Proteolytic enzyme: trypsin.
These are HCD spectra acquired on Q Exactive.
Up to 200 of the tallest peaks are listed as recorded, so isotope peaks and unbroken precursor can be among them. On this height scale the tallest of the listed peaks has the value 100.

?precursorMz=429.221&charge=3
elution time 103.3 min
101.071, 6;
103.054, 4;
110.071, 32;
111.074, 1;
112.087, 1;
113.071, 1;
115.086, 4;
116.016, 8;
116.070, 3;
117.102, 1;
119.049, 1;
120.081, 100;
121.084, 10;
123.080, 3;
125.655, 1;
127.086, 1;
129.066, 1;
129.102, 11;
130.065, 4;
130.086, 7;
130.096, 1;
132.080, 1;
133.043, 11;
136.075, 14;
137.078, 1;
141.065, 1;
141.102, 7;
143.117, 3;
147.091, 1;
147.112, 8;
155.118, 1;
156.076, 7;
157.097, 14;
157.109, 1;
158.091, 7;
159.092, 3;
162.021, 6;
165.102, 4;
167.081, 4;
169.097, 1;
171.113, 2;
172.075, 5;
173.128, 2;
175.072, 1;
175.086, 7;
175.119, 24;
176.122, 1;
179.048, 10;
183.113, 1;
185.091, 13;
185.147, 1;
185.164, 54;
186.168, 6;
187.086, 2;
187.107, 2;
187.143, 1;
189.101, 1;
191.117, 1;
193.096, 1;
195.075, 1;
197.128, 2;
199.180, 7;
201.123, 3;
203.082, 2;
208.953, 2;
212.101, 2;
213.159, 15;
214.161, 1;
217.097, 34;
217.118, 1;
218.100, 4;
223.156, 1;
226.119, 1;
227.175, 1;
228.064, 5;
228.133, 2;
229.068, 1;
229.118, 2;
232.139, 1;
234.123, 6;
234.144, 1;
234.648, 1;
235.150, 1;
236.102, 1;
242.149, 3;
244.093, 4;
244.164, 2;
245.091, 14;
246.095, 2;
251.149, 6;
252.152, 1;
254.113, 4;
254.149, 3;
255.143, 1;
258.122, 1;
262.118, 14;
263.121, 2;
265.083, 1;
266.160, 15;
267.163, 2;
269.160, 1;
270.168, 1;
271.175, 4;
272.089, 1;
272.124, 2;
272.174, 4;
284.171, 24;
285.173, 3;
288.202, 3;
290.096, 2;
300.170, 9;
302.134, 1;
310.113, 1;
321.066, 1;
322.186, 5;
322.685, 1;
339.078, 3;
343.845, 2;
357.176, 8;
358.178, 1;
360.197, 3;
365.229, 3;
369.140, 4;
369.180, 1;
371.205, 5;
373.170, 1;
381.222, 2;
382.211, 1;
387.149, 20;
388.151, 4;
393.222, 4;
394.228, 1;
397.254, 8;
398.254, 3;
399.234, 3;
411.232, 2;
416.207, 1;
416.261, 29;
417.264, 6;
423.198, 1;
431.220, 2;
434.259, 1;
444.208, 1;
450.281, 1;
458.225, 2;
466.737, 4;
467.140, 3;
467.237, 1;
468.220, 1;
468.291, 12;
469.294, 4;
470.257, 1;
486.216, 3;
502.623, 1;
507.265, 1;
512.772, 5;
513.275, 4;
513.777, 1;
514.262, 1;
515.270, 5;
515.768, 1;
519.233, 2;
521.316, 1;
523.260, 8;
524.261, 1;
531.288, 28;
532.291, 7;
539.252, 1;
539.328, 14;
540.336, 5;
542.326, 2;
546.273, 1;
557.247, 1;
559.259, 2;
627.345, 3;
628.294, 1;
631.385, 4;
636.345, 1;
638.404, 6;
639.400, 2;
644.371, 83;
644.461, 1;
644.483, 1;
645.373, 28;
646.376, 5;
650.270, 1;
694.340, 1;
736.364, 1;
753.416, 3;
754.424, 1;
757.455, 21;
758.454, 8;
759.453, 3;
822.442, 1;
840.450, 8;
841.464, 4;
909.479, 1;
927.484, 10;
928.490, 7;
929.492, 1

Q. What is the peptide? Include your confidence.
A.
1) FNPSSDVAALHK (confidence 0.99)

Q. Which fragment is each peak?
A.
110.071: imm H
111.074: imm H 13C
120.081: imm F
121.084: imm F 13C
129.102: y1-H2O
130.086: y1-NH3
147.112: y1
234.123: a2
234.648: y4++
242.149: VAA internal
245.091: b2-NH3
246.095: b2-NH3 13C
254.113: PSS-H2O internal
262.118: b2
263.121: b2 13C
266.160: y2-H2O
267.163: y2-H2O 13C
270.168: y5++
272.089: SSD-H2O internal
272.124: PSS internal
284.171: y2
285.173: y2 13C
290.096: SSD internal
302.134: SDV internal
322.186: ALH internal
357.176: DVAA internal
358.178: DVAA internal 13C
373.170: SDVA internal
387.149: PSSD internal
388.151: PSSD internal 13C
393.222: AALH internal
394.228: AALH internal 13C
397.254: y3
398.254: y3 13C
450.281: y4-H2O
468.291: y4
469.294: y4 13C
486.216: PSSDV internal
512.772: y10++
513.275: y10++ 13C
513.777: y10++ 13C2
539.328: y5
540.336: y5 13C
753.416: y7
754.424: y7 13C
822.442: y8-H2O
840.450: y8
909.479: y9-H2O
927.484: y9
928.490: y9 13C
929.492: y9 13C2

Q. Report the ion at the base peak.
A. m/z 120.081 corresponds to imm F, i.e. the immonium ion of phenylalanine.

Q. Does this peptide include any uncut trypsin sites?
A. Zero.

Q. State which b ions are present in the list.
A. b2.